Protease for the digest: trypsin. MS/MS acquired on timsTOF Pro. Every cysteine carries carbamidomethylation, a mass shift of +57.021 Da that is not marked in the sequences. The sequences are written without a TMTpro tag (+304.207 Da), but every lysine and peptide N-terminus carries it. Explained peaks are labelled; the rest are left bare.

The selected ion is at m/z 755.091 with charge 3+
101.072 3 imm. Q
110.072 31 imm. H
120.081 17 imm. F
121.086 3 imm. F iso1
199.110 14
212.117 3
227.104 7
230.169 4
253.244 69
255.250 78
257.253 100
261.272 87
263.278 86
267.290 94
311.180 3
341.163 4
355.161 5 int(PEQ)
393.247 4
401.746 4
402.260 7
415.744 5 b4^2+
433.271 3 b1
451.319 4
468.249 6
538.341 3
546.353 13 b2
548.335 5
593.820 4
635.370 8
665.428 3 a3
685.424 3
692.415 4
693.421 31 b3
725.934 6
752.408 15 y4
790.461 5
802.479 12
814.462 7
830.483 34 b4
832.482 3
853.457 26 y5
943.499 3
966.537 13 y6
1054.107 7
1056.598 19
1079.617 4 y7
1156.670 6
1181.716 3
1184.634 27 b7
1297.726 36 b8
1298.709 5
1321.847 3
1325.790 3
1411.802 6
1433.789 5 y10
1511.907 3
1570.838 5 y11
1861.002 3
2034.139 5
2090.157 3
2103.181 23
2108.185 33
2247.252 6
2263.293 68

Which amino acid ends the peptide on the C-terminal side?
D = aspartate.

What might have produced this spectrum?
1. QLFHPEQLITGKED	secure

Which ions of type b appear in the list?
b1, b2, b3, b4, b7 and b8.

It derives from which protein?
Tubulin alpha-1A chain (TUBA1A, P68362), residues 85 to 98; it is shared, with other genes numbering 11.